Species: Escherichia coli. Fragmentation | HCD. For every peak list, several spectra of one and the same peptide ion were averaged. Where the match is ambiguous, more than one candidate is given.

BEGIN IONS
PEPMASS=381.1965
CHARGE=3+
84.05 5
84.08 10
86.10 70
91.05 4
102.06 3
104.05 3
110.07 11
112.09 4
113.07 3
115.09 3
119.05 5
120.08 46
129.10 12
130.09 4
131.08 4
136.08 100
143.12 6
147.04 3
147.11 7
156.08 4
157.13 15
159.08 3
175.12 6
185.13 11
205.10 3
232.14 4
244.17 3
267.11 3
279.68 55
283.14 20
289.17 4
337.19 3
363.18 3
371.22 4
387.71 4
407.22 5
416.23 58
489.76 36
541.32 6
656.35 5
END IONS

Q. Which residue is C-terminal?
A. Arginine [R].

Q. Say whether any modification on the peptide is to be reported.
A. None to report.

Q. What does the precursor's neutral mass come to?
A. The calculation (m/z − 1.00728) × 3 returns 1140.568 Da.

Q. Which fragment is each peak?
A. y1 +R at 175.12 | y2 +G at 232.14 | y5 2+ +GIR at 279.68 | y6 2+ +D at 337.19 | y7 2+ +T at 387.71 | y8 2+ +G at 416.23 | y9 2+ +F at 489.76 | y3-NH3 at 371.22 | y5-NH3 at 541.32 | y6-NH3 at 656.35 | y8-H2O 2+ at 407.22 | a2 at 283.14 | int GT-CO at 131.08 | int GT at 159.08 | int FG at 205.10 | imm(L/I) at 86.10 | imm(R-NH3) at 112.09 | imm(F) at 120.08 | imm(Y) at 136.08

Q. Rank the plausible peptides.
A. YFGTDGIRGR [high]

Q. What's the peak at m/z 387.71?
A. mz=387.71; ion=y7 2+; description=the last 7 residues (TDGIRGR), charge 2+

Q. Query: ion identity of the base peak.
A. Ion: imm(Y). m/z: 136.08. Corresponds to the immonium ion of tyrosine.